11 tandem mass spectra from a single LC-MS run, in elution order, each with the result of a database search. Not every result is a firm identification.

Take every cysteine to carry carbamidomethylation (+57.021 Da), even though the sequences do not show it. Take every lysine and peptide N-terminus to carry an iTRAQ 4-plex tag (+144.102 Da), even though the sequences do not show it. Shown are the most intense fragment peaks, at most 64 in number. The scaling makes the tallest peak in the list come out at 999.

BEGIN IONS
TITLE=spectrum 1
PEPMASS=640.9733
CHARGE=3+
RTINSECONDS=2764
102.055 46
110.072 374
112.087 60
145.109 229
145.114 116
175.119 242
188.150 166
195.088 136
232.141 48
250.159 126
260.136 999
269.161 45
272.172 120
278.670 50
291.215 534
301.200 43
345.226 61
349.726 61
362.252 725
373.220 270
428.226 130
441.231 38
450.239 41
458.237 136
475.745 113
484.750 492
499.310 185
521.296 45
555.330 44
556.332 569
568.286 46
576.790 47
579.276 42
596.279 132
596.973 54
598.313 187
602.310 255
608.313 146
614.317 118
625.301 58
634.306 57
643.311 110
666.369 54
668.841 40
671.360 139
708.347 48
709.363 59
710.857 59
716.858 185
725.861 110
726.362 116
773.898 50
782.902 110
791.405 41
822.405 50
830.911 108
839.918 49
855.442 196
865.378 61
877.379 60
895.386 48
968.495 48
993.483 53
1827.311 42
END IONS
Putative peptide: DIPGRESS[Phospho]PSN[Deamidated]GHAK
ID confidence: highly likely, 90%
PTMs: phosphorylation on S8 and deamidation on N11
Calculated mass: 1919.8982 Da
Share of listed intensity explained: 65%
Backbone bonds with an ion: 9 of 14
From protein: Endonuclease/exonuclease/phosphatase family domain-containing protein 1 (Eepd1, Q3TGW2)
Species: Mus musculus
Measured neutral mass: 1919.898 Da
Assignments: y1 = 291.215; y2 = 362.252; y3 = 499.310; y3++ = 250.159; y4 = 556.332; y4++ = 278.670; y5 = 671.360; y7 = 855.442; y7++ = 428.226; b1 = 260.136; b2 = 373.220; b7++ = 450.239; y13-H3PO4++ = 725.861; b5-NH3 = 666.369; b7-H2O++ = 441.231; b8-H3PO4 = 968.495; b8-H3PO4++ = 484.750; b10-H3PO4++ = 576.790; b11-H3PO4++ = 634.306; a1 = 232.141; a2 = 345.226; prec-H3PO4+++ = 608.313; int. GH = 195.088; imm E = 102.055; imm H = 110.072; imm R-NH3 = 112.087; tag ion = 145.109; y13-H3PO4++ M+1 = 726.362

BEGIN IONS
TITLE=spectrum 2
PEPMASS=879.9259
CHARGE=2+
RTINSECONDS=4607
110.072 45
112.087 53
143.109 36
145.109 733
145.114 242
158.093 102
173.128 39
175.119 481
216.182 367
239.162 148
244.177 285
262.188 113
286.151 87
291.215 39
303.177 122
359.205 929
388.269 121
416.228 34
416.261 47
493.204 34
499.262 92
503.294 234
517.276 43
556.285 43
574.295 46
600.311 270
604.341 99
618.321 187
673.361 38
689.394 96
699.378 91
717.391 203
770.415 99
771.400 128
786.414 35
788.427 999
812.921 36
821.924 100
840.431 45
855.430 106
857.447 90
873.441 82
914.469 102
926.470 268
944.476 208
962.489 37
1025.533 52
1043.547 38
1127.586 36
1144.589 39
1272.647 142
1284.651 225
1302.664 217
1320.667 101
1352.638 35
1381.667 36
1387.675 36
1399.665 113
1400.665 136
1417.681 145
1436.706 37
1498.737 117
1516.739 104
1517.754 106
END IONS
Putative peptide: VN[Deamidated]GT[Phospho]TVSSPSTSLQR
ID confidence: highly likely, 90%
PTMs: deamidation on N2 and phosphorylation on T4
Calculated mass: 1757.8319 Da
Share of listed intensity explained: 65%
Backbone bonds with an ion: 10 of 14
From protein: Dystrophin (Dmd, P11531)
Species: Mus musculus
Measured neutral mass: 1757.837 Da
Assignments: y1 = 175.119; y2 = 303.177; y3 = 416.261; y4 = 503.294; y5 = 604.341; y7 = 788.427; y9 = 962.489; b1 = 244.177; b2 = 359.205; b3 = 416.228; y1-NH3 = 158.093; y2-NH3 = 286.151; y6-H2O = 673.361; y7-H2O = 770.415; y7-NH3 = 771.400; y8-H2O = 857.447; y9-H2O = 944.476; y10-H2O = 1043.547; y11-H2O = 1144.589; y13-H3PO4 = 1302.664; y14-H3PO4 = 1417.681; b4-H3PO4 = 499.262; b5-H3PO4 = 600.311; b6-H3PO4 = 699.378; b7-H3PO4 = 786.414; b8-H3PO4 = 873.441; a1 = 216.182; imm R-NH3 = 112.087; tag ion = 145.109

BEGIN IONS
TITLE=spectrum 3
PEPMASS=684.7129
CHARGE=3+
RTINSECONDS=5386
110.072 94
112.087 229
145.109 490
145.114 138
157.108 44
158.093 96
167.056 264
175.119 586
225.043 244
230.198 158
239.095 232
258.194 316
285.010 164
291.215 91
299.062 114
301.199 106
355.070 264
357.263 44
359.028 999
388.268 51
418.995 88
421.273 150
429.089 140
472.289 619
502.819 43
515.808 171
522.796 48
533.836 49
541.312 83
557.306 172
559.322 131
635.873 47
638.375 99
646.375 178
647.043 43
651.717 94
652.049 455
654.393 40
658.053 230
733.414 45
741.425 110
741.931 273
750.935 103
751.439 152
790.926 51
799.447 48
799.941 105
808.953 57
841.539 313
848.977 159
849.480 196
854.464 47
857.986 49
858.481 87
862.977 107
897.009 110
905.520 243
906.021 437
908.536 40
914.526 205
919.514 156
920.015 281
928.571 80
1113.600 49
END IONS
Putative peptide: LVDSLS[Phospho]Q[Deamidated]RSPKPSLR
ID confidence: highly likely, 90%
PTMs: phosphorylation on S6 and deamidation on Q7
Calculated mass: 2051.1020 Da
Share of listed intensity explained: 44%
Backbone bonds with an ion: 8 of 14
From protein: Septin-9 (Septin9, Q80UG5)
Species: Mus musculus
Measured neutral mass: 2051.117 Da
Assignments: y1 = 175.119; y6 = 841.539; y6++ = 421.273; y7 = 928.571; b1 = 258.194; b2 = 357.263; b3 = 472.289; b4 = 559.322; b11++ = 790.926; y1-H2O = 157.108; y1-NH3 = 158.093; y8-H2O++ = 533.836; y13-H3PO4++ = 799.447; y14-H3PO4++ = 848.977; b4-H2O = 541.312; b5-H2O = 654.393; b6-H3PO4 = 741.425; b9-H3PO4 = 1113.600; b9-H3PO4++ = 557.306; b11-H3PO4++ = 741.931; a1 = 230.198; prec-H3PO4+++ = 652.049; imm R-NH3 = 112.087; tag ion = 145.109; y14-H3PO4++ M+1 = 849.480

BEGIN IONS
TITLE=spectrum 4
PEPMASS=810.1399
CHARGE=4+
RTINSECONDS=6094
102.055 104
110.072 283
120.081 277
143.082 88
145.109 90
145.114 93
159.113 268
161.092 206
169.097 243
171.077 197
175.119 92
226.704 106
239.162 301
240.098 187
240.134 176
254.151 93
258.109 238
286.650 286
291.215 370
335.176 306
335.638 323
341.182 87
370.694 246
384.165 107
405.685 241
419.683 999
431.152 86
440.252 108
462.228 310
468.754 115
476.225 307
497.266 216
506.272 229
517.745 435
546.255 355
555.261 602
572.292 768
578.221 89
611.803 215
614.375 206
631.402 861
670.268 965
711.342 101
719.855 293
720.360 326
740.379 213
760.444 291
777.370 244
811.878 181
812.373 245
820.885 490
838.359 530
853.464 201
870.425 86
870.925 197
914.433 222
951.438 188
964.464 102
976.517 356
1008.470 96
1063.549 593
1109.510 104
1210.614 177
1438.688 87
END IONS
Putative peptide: RS[Phospho]SDPALTGLSTSVSDNNFSSEEPSRK selected as M+1
ID confidence: about even, 60%
Lower-ranked matches: RSS[Phospho]DPALTGLSTSVSDNNFSSEEPSRK selected as M+1 (less likely, 35%)
Localization is not certain.
From protein: Partitioning defective 3 homolog (Pard3, Q99NH2)
Species: Mus musculus
Measured neutral mass: 3236.530 Da (M+1 peak)
Assignments, assuming the first: y1 = 291.215; y4 = 631.402; y5 = 760.444; y5+++ = 254.151; y7 = 976.517; y8 = 1063.549; y9 = 1210.614; y11++ = 719.855; y12++ = 777.370; y13++ = 820.885; y14++ = 870.425; y16++ = 964.464; b4 = 670.268; b4++ = 335.638; b5++ = 384.165; b6 = 838.359; b6++ = 419.683; b7 = 951.438; b7++ = 476.225; b9 = 1109.510; b9++ = 555.261; b10++ = 611.803; y4-NH3 = 614.375; y11-NH3++ = 711.342; y13-H2O++ = 811.878; y13-NH3++ = 812.373; b4-H3PO4 = 572.292; b4-H3PO4++ = 286.650; b5-H3PO4++ = 335.176; b6-H3PO4 = 740.379; b6-H3PO4++ = 370.694; b7-H3PO4 = 853.464; b8-H2O++ = 517.745; b9-H3PO4++ = 506.272; b9-H2O++ = 546.255; int. PA = 169.097; int. SDNN = 431.152; int. PALTG = 440.252; imm E = 102.055; imm F = 120.081; tag ion = 145.109; y11++ M+1 = 720.360; y14++ M+1 = 870.925

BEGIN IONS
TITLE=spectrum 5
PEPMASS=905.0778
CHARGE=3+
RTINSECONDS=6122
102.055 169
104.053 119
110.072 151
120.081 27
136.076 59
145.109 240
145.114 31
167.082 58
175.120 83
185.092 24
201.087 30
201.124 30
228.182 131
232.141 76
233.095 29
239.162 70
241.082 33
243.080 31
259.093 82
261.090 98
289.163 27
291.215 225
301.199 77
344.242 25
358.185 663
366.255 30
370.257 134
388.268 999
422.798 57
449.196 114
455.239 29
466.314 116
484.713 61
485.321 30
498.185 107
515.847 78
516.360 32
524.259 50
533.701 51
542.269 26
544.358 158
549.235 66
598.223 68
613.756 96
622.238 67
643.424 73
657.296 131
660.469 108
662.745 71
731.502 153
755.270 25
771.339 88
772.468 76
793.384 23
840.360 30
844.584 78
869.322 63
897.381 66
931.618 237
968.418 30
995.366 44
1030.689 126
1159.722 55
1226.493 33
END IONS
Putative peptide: SGS[Phospho]PSDNS[Phospho]GAEEMEVSLAKPK selected as M+1
ID confidence: almost certain, 98%
PTMs: phosphorylation on S3 and phosphorylation on S8
Calculated mass: 2711.2128 Da
Share of listed intensity explained: 74%
Backbone bonds with an ion: 12 of 20
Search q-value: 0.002
From protein: RAC-alpha serine/threonine-protein kinase (Akt1, P31750)
Species: Mus musculus
Measured neutral mass: 2712.212 Da (M+1 peak)
Assignments: y1 = 291.215; y2 = 388.268; y3 = 660.469; y4 = 731.502; y4++ = 366.255; y5 = 844.584; y5++ = 422.798; y6 = 931.618; y6++ = 466.314; y7 = 1030.689; y7++ = 515.847; y8 = 1159.722; b1 = 232.141; b2 = 289.163; b6 = 755.270; b7 = 869.322; y2-H2O = 370.257; b3-H3PO4 = 358.185; b4-H3PO4 = 455.239; b5-H3PO4 = 542.269; b5-H2O = 622.238; b6-H3PO4 = 657.296; b7-H3PO4 = 771.339; b9-H3PO4 = 995.366; int. PS-H2O = 167.082; int. PS = 185.092; int. AE = 201.087; int. SL = 201.124; int. EM-CO = 233.095; int. EE-H2O = 241.082; int. EM-H2O = 243.080; int. EE = 259.093; int. EM = 261.090; int. AK = 344.242; int. SLAK = 544.358; imm E = 102.055; imm M = 104.053; tag ion = 145.109

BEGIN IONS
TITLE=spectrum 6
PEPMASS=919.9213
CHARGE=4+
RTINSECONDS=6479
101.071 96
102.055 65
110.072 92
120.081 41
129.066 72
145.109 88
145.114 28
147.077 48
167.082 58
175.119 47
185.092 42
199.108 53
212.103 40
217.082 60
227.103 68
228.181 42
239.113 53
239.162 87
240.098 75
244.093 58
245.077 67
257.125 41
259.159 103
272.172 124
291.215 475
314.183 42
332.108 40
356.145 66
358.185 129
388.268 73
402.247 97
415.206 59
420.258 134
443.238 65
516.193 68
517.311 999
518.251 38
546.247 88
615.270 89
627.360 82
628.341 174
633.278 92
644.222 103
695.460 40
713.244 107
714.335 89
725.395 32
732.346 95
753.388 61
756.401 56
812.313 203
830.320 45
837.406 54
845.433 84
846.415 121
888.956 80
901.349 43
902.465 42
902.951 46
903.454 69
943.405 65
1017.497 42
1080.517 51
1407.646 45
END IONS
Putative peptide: SGS[Phospho]GMSVISSSSVDQRLPEEPSSEDEQQPEK selected as M+2
ID confidence: more likely than not, 80%
Lower-ranked matches: S[Phospho]GSGMSVISSSSVDQRLPEEPSSEDEQQPEK selected as M+2 (less likely, 20%)
Localization is not certain.
From protein: Intersectin-1 (Itsn1, Q9Z0R4)
Species: Mus musculus
Measured neutral mass: 3675.656 Da (M+2 peak)
Assignments, assuming the first: y1 = 291.215; y2 = 420.258; y3 = 517.311; y3++ = 259.159; y6 = 902.465; y7 = 1017.497; b5 = 644.222; b7 = 830.320; b8 = 943.405; y2-H2O = 402.247; y4-H2O = 627.360; y4-NH3 = 628.341; y4-H2O++ = 314.183; y5-NH3 = 756.401; b3-H3PO4 = 358.185; b4-H3PO4 = 415.206; b5-H3PO4 = 546.247; b6-H3PO4 = 633.278; b6-H2O = 713.244; b7-H3PO4 = 732.346; b7-H2O = 812.313; b8-H3PO4 = 845.433; b14-H3PO4 = 1407.646; b16-H3PO4++ = 846.415; b17-H3PO4++ = 902.951; b20-H3PO4++ = 1080.517; int. PS-H2O = 167.082; int. PS = 185.092; int. PE-CO = 199.108; int. SE = 217.082; int. PE = 227.103; int. DQ = 244.093; int. ED = 245.077; int. QQ = 257.125; int. SED = 332.108; int. PEE = 356.145; int. PSSED = 516.193; imm Q = 101.071; imm E = 102.055; tag ion = 145.109; b17-H3PO4++ M+1 = 903.454

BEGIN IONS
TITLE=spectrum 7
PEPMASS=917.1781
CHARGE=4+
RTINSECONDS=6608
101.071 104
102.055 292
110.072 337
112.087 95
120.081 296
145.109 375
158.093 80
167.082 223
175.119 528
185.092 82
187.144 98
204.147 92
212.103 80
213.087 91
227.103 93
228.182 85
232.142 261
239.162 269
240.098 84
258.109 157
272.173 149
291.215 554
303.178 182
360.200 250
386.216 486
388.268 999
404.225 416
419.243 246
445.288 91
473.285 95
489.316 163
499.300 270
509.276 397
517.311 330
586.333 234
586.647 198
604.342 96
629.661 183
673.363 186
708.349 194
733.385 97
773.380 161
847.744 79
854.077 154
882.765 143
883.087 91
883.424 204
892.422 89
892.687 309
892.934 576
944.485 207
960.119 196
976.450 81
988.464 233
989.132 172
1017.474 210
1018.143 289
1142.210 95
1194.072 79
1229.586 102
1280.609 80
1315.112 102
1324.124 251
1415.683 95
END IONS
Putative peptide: SATLSSTESTAS[Phospho]GMQDEVRAVGEEQRSEEPK selected as M+1
ID confidence: less likely, 35%
Lower-ranked matches: SATLSS[Phospho]TESTASGMQDEVRAVGEEQRSEEPK selected as M+1 (less likely, 20%); SATLSST[Phospho]ESTASGMQDEVRAVGEEQRSEEPK selected as M+1 (less likely, 10%); SATLSSTES[Phospho]TASGMQDEVRAVGEEQRSEEPK selected as M+1 (less likely, 5%); another sequence or form (less likely, 30%)
Localization is not certain.
Measured neutral mass: 3664.683 Da (M+1 peak)
Assignments, assuming the first: y1 = 291.215; y2 = 388.268; y5 = 733.385; y7++ = 509.276; y14+++ = 586.647; y15+++ = 629.661; y19+++ = 773.380; b1 = 232.142; b2 = 303.178; b3 = 404.225; b4 = 517.311; b5 = 604.342; y20-H3PO4++ = 1194.072; y21-H3PO4++ = 1229.586; b3-H2O = 386.216; b4-H2O = 499.300; b5-H2O = 586.333; b6-H2O = 673.363; a1 = 204.147; a4 = 489.316; imm Q = 101.071; imm E = 102.055; imm R-NH3 = 112.087; tag ion = 145.109

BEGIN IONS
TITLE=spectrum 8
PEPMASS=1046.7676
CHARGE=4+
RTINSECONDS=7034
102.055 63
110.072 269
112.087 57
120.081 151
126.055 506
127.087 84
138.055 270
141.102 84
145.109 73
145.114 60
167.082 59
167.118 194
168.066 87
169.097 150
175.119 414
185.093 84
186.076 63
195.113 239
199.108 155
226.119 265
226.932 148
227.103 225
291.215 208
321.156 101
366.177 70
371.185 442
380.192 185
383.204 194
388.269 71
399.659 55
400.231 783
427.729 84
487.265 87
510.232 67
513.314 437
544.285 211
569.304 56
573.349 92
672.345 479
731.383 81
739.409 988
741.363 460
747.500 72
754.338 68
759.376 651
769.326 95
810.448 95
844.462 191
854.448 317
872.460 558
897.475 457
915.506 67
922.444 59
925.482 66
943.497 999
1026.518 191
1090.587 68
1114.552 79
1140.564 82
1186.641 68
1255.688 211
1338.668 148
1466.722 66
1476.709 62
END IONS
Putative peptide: TGPSGQSLAPPPPPYRQPPGVPNGPSS[Phospho]PTNESAPELPQR selected as M+1
ID confidence: about even, 50%
Lower-ranked matches: TGPSGQSLAPPPPPY[Phospho]RQPPGVPNGPSSPTNESAPELPQR selected as M+1 (less likely, 20%); TGPSGQSLAPPPPPYRQPPGVPNGPS[Phospho]SPTNESAPELPQR selected as M+1 (less likely, 10%); TGPSGQSLAPPPPPY[Phospho]RQPPGVPN[Deamidated]GPSSPTNESAPELPQR (less likely, 5%)
From protein: WAS/WASL-interacting protein family member 2 (Wipf2, Q6PEV3)
Species: Mus musculus
Measured neutral mass: 4183.041 Da (M+1 peak)
Assignments, assuming the first: y1 = 175.119; y4 = 513.314; y6 = 739.409; y7 = 810.448; y8 = 897.475; y9 = 1026.518; y10 = 1140.564; y12 = 1338.668; b3 = 400.231; b4 = 487.265; b5 = 544.285; b6 = 672.345; b7 = 759.376; b8 = 872.460; b9 = 943.497; y3-NH3 = 383.204; b7-H2O = 741.363; b8-H2O = 854.448; b9-H2O = 925.482; a7 = 731.383; a8 = 844.462; a9 = 915.506; int. AP-CO = 141.102; int. PS-H2O = 167.082; int. PP-CO = 167.118; int. AP = 169.097; int. PS = 185.093; int. PP = 195.113; int. PT = 199.108; int. QP = 226.119; int. PE = 227.103; int. PNGP = 366.177; int. QPPG = 380.192; imm E = 102.055; imm R-NH3 = 112.087; tag ion = 145.109

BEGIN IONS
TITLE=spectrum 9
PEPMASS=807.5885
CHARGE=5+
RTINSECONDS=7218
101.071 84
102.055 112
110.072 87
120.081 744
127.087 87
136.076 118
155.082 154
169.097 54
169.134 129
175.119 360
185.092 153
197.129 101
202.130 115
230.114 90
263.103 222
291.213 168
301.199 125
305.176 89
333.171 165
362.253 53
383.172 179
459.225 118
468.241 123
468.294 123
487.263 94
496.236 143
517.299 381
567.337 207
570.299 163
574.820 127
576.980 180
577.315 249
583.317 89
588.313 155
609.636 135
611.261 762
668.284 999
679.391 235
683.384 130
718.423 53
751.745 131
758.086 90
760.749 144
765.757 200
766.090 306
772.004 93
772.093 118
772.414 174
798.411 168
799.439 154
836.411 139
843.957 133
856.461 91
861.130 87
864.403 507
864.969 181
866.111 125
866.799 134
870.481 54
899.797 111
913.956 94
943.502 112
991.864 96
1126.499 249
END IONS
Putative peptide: GMYDGPVFDLTTTPKGGT[Phospho]PAGSTRGS[Phospho]PTRPNPPVR selected as M+1
ID confidence: less likely, 35%
Lower-ranked matches: GMYDGPVFDLTTT[Phospho]PKGGTPAGSTRGS[Phospho]PTRPNPPVR selected as M+1 (less likely, 25%); GMYDGPVFDLT[Phospho]TTPKGGTPAGSTRGS[Phospho]PTRPNPPVR selected as M+1 (less likely, 10%); GMYDGPVFDLTT[Phospho]TPKGGTPAGSTRGS[Phospho]PTRPNPPVR selected as M+1 (less likely, 5%); another sequence or form (less likely, 25%)
Localization is not certain.
Measured neutral mass: 4032.906 Da (M+1 peak)
Assignments, assuming the first: y1 = 175.119; y4 = 468.294; y6 = 679.391; y9++ = 517.299; y17++ = 913.956; y17+++ = 609.636; b1 = 202.130; b2 = 333.171; b3 = 496.236; b4 = 611.261; b5 = 668.284; b7 = 864.403; b9 = 1126.499; y17-H3PO4++ = 864.969; a2 = 305.176; a3 = 468.241; a7 = 836.411; int. GP-CO = 127.087; int. GP = 155.082; int. PA = 169.097; int. PV-CO = 169.134; int. PV = 197.129; int. FD = 263.103; int. PVFD = 459.225; int. PAGSTR = 570.299; imm F = 120.081; imm Y = 136.076

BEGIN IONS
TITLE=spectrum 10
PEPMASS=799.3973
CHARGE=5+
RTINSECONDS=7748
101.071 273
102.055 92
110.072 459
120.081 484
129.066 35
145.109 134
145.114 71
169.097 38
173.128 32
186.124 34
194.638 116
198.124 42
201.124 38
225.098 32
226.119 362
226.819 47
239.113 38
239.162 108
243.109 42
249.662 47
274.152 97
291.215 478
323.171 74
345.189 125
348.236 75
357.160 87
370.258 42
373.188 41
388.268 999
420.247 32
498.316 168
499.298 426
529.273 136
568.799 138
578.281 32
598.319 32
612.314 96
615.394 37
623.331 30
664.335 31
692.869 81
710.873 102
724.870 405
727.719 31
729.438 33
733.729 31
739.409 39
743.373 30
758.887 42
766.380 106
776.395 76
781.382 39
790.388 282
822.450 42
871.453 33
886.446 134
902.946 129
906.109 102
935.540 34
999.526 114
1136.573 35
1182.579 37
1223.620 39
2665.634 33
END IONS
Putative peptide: EAPSPLM[Oxidation]IHSPQMPQFQSLTHQS[Phospho]PPQQNVQPK selected as M+1
ID confidence: more likely than not, 70%
Lower-ranked matches: EAPSPLM[Oxidation]IHSPQMPQFQS[Phospho]LTHQSPPQQNVQPK selected as M+1 (less likely, 10%); EAPSPLM[Oxidation]IHSPQMPQFQSLT[Phospho]HQSPPQQNVQPK selected as M+1 (less likely, 5%); another sequence or form (less likely, 15%)
Localization is not certain.
From protein: Bromodomain-containing protein 4 (Brd4, Q9ESU6)
Species: Mus musculus
Measured neutral mass: 3991.950 Da (M+1 peak)
Assignments, assuming the first: y1 = 291.215; y2 = 388.268; y2++ = 194.638; y4 = 615.394; y5 = 729.438; b1 = 274.152; b2 = 345.189; b4 = 529.273; b6 = 739.409; b7 = 886.446; b8 = 999.526; b9++ = 568.799; b10 = 1223.620; b10++ = 612.314; b12++ = 724.870; b13++ = 790.388; b15++ = 902.946; y2-H2O = 370.258; y2-NH3++ = 186.124; y3-H2O = 498.316; y3-NH3 = 499.298; b7-CH4SO = 822.450; b13-H2O++ = 781.382; b20-NH3++ = 1182.579; int. AP = 169.097; int. SL-CO = 173.128; int. PQ-CO = 198.124; int. SL = 201.124; int. HS = 225.098; int. PQ = 226.119; int. TH = 239.113; int. QN = 243.109; int. PPQ = 323.171; int. PQM = 357.160; int. PQF = 373.188; imm Q = 101.071; imm E = 102.055; imm H = 110.072; imm F = 120.081; tag ion = 145.109

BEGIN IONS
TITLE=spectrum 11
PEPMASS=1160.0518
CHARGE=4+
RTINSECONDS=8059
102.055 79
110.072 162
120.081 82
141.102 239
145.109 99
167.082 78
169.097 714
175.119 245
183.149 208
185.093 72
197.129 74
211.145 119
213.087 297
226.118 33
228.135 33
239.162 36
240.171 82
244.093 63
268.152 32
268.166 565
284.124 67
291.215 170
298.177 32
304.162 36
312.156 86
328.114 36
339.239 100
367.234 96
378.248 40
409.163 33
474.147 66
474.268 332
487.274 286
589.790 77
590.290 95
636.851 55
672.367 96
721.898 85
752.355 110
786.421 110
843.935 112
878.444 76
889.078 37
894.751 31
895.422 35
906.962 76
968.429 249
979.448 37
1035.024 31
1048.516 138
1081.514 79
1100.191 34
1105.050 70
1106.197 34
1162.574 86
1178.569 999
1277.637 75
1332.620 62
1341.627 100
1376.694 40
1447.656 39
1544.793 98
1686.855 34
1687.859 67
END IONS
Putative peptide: RADGKQEQAAVEDS[Phospho]GPGEINEDDPDVPAVVPLSEYDAVER selected as M+2
ID confidence: highly likely, 95%
PTMs: phosphorylation on S14
Calculated mass: 4634.1541 Da
Share of listed intensity explained: 85%
Backbone bonds with an ion: 17 of 39
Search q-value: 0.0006
From protein: A-kinase anchor protein 12 (Akap12, Q9WTQ5)
Species: Mus musculus
Measured neutral mass: 4636.178 Da (M+2 peak)
Assignments: y1 = 175.119; y2 = 304.162; y4 = 474.268; y6 = 752.355; y8 = 968.429; y9 = 1081.514; y10 = 1178.569; y10++ = 589.790; y11 = 1277.637; y12 = 1376.694; y14 = 1544.793; b3 = 487.274; b9++ = 636.851; b10++ = 672.367; b11++ = 721.898; b12++ = 786.421; b13 = 1686.855; b13++ = 843.935; b22+++ = 889.078; b14-H3PO4++ = 878.444; b15-H3PO4++ = 906.962; b18-H3PO4++ = 1048.516; b19-H3PO4++ = 1105.050; b23-H3PO4++ = 1341.627; b25-H3PO4++ = 1447.656; int. PA-CO = 141.102; int. PA = 169.097; int. PL-CO = 183.149; int. DP-CO = 185.093; int. VP = 197.129; int. PL = 211.145; int. DP = 213.087; int. IN = 228.135; int. NE = 244.093; int. VPA = 268.166; int. PGE = 284.124; int. PLS = 298.177; int. PDV = 312.156; int. DDP = 328.114; int. VPAV = 367.234; int. NEDD = 474.147; imm E = 102.055; tag ion = 145.109; y10++ M+1 = 590.290; b13 M+1 = 1687.859

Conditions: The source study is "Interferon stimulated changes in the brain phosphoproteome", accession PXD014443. Taxonomy: Mus musculus. Sample details: material: primary astrocytes; extract: singly phosphorylated peptides; fraction: 2. Proteins were cut into peptides with trypsin. Acquisition was done on Q Exactive.